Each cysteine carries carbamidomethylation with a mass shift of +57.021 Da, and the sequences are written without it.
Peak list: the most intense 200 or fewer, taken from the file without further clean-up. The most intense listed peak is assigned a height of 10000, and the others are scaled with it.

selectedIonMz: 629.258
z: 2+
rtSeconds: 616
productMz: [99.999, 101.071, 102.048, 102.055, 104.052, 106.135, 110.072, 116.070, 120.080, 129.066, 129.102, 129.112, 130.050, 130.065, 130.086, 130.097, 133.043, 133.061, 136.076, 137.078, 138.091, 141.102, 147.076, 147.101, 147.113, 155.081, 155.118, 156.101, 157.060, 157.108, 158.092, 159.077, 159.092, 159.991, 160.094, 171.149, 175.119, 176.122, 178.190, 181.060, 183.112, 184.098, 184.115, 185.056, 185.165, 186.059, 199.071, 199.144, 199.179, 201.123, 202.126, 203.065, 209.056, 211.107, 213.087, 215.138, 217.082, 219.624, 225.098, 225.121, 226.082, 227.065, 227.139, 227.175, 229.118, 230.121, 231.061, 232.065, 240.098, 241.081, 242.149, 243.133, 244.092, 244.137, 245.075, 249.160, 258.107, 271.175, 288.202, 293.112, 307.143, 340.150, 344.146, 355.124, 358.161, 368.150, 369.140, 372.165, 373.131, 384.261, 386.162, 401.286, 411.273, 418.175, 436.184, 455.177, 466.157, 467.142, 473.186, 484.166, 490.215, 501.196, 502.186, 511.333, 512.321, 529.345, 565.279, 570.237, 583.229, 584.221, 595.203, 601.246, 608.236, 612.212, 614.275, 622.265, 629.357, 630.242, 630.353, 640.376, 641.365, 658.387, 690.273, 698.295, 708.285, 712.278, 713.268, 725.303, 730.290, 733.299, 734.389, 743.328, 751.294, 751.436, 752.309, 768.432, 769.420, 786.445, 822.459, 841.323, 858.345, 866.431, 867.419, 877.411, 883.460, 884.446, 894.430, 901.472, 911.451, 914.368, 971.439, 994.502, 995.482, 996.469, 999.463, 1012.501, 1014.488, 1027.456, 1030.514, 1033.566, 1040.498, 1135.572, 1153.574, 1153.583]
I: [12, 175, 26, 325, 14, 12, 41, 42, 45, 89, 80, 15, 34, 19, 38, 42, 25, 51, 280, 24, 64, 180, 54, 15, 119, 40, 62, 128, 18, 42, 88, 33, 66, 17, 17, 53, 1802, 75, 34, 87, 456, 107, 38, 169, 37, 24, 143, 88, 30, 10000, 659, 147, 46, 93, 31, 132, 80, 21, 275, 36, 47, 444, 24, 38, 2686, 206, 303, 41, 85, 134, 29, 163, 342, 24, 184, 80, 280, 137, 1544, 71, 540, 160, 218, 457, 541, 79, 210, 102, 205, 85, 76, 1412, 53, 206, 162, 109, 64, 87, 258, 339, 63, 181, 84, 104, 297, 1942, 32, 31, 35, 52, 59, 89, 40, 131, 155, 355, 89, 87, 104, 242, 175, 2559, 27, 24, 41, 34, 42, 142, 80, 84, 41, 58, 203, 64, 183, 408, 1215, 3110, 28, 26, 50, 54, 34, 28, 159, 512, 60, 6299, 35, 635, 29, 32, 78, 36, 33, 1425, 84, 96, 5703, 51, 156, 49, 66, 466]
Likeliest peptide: DDLYEWECK (fairly confident)
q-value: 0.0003; Precursor neutral mass: 1256.501 Da; Order not shown by the fragments: Y4-E5
Assignments: y1 147.113 | y2 307.143 | y3 436.184 | y4 622.265 | y6 914.368 | y7 1027.456 | b2 231.061 | b3 344.146 | y1-H2O 129.102 | y1-NH3 130.086 | y3-H2O 418.175 | y5-H2O 733.299 | a2 203.065 | E immonium 102.055 | C(cam) immonium 133.043 | Y immonium 136.076 | W immonium 159.092 | Y immonium iso1 137.078 | W immonium iso1 160.094 | b2 iso1 232.065

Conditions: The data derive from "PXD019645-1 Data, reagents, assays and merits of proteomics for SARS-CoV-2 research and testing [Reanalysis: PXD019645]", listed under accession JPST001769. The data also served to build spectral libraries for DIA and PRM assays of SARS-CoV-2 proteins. The digestion used trypsin. Analysis was carried out on Orbitrap Fusion Lumos.